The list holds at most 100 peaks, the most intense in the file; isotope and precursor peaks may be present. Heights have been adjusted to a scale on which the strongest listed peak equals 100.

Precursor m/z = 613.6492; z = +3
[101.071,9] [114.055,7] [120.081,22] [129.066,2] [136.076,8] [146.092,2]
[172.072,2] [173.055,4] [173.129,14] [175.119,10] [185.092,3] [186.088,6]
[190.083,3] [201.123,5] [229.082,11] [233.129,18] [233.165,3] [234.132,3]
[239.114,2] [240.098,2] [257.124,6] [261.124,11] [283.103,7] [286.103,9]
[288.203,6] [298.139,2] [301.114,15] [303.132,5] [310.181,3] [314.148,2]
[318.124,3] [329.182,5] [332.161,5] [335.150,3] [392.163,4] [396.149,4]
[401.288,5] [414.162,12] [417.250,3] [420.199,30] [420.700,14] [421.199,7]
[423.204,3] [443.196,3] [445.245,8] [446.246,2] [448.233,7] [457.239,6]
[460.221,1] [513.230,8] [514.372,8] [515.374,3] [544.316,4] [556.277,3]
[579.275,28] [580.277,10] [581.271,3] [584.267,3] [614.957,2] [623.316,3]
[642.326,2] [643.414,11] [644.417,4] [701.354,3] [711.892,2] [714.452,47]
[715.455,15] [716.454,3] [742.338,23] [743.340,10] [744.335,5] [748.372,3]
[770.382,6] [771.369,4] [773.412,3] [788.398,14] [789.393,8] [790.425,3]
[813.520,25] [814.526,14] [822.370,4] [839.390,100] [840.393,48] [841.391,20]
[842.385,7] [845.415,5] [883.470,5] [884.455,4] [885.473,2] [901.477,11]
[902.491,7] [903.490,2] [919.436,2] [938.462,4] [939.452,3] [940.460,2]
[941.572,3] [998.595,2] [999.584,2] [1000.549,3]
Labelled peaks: 175.119 -> y1 +R, 335.150 -> y2 +C[+57.0215], 448.233 -> y3 +L, 579.275 -> y4 +M, 742.338 -> y5 +Y, 839.390 -> y6 +P, 420.199 -> y6++, 938.462 -> y7 +V, 201.123 -> b2 +SL, 329.182 -> b3 +Q, 457.239 -> b4 +Q, 788.398 -> b7 +PSF, 901.477 -> b8 +L, 1000.549 -> b9 +V, 318.124 -> y2-NH3, 822.370 -> y6-NH3, 623.316 -> b6-H2O, 770.382 -> b7-H2O, 771.369 -> b7-NH3, 883.470 -> b8-H2O, 884.455 -> b8-NH3, 173.129 -> a2, 185.092 -> PS internal, 233.129 -> PY-CO internal, 257.124 -> QQ internal, 261.124 -> PY internal, 314.148 -> PSF-H2O internal, 332.161 -> PSF internal, 392.163 -> PYM internal, 445.245 -> PSFL internal, 460.221 -> QPSF internal, 544.316 -> PSFLV internal, 101.071 -> imm(Q), 120.081 -> imm(F), 136.076 -> imm(Y), 234.132 -> PY-CO internal isotope, 420.700 -> y6++ isotope, 421.199 -> y6++ 2nd isotope, 446.246 -> PSFL internal isotope, 580.277 -> y4 isotope, 743.340 -> y5 isotope, 840.393 -> y6 isotope, 841.391 -> y6 2nd isotope
Hits:
- SLQQPSFLVPYMLC[+57.0215]R, probability 99%
PTMs: carbamidomethylation on C14
Formula: C83H131N21O22S2
Calculated monoisotopic mass: 1837.9219 Da
Mass error: +2.1 ppm
Share of listed intensity explained: 60%
Backbone bonds with an ion: 11 of 14
Protein match: Ubiquitin conjugation factor E4 B (UBE4B, O95155)
Precursor neutral mass: 1837.926 Da
Residues whose order the peaks leave open: S1-L2, P5-F7

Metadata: The sample analysed here came from Homo sapiens. Protein cleavage by trypsin. Fragmented using HCD.